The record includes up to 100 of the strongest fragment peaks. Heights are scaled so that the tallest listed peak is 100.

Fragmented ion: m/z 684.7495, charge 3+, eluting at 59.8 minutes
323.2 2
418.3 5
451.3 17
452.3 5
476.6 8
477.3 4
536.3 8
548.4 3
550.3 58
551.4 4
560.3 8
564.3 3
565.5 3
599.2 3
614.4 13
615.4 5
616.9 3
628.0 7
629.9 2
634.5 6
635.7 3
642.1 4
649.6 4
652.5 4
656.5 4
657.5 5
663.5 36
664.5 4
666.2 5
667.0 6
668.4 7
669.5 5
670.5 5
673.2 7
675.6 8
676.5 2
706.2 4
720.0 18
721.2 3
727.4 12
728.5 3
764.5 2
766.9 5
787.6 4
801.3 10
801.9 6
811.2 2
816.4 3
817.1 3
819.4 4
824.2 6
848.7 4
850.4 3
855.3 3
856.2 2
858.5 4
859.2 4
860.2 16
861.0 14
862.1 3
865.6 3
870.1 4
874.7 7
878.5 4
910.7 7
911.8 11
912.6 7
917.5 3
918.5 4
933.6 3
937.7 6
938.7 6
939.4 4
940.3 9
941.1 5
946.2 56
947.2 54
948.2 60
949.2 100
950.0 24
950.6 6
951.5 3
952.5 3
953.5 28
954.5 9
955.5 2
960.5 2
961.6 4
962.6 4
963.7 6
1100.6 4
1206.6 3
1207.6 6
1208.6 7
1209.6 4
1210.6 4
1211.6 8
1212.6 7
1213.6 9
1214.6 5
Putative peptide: [TMTpro]-TNK[TMTpro]FPELYK[TMTpro]
Conf.: firm, 99%
Modifications: a TMTpro tag on the N-terminus, a TMTpro tag on K3 and a TMTpro tag on K9; Molecular formula: C78[13C]21H157N15[15N]6O24; Precursor error: +1.4 ppm; Bond coverage: 5 of 8; Taxon: Homo sapiens; Residues whose order the peaks leave open: T1-K3, P5-E6
Peak identities: 451.3 [y1], 452.3 [y1 M+1], 550.3 [b4^2], 614.4 [y2], 615.4 [y2 M+1], 663.5 [b6^2], 720.0 [b7^2], 727.4 [y3], 728.5 [y3 M+1], 801.3 [b8^2], 953.5 [y5], 954.5 [y5 M+1], 1100.6 [y6]

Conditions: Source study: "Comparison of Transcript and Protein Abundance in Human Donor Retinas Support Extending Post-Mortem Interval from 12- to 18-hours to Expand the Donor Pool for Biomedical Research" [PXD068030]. The sample material stems from Homo sapiens. Recorded for this sample: material: retina (macular punch inferior to fovea); mixed in multiplex: post-mortem interval 12 h and 18 h, 7 donors; fraction: high pH fraction 35% acetonitrile. The proteins were cleaved with trypsin. Instrument used: Orbitrap Eclipse. Fragmentation used: CID. Fragment masses are of low resolution, good to about 0.5 m/z.